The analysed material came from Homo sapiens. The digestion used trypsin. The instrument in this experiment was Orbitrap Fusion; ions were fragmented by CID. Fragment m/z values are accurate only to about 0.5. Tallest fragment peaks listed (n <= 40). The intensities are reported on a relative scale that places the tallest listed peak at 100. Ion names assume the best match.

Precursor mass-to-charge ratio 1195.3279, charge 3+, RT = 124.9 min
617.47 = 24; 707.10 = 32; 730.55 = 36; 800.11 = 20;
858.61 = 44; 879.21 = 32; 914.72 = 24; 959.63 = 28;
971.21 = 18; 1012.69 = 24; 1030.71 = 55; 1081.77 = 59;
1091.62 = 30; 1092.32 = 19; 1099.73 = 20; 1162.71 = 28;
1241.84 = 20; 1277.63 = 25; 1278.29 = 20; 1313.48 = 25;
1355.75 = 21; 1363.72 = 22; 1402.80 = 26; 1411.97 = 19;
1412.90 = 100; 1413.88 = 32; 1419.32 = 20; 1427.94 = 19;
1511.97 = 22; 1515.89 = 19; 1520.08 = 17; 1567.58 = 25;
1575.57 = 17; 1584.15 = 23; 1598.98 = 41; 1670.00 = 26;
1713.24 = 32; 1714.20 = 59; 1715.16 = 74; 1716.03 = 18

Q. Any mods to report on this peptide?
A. Yes. Present: a TMTpro tag on the N-terminus, carbamidomethylation on C8, carbamidomethylation on C21, a TMTpro tag on K24 and a TMTpro tag on K25.

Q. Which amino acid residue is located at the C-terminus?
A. K (lysine).

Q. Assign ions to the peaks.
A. 617.47 b3; 707.10 y7 2+; 730.55 b4; 800.11 y9 2+; 858.61 b5; 879.21 b13 2+; 914.72 y12 2+; 959.63 b6; 971.21 y13 2+; 1012.69 b7-H2O; 1030.71 b7; 1081.77 y4; 1091.62 y15 2+; 1162.71 a8; 1241.84 y5; 1277.63 y18 2+; 1313.48 y19 2+; 1355.75 y6; 1363.72 y20 2+; 1402.80 b10; 1412.90 y7; 1413.88 y7 isotope; 1427.94 y21 2+; 1511.97 y8; 1515.89 b11; 1520.08 y23 2+; 1567.58 b24 2+; 1584.15 y24 2+; 1598.98 y9; 1670.00 y10

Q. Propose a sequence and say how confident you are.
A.
1. (tmtpro)-IQALQTAC(cam)PDLQLSAASVGNC(cam)PTK(tmtpro)K(tmtpro) (confidence 99%)

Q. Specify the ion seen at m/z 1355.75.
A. m/z 1355.75 represents y6, namely the last 6 residues (NCPTKK), charge 1+.

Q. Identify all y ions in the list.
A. y4, y5, y6, y7, y8, y9, y10, y12, y13, y15, y18, y19, y20, y21, y23 and y24.

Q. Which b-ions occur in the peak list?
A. b3, b4, b5, b6, b7, b10, b11, b13 and b24.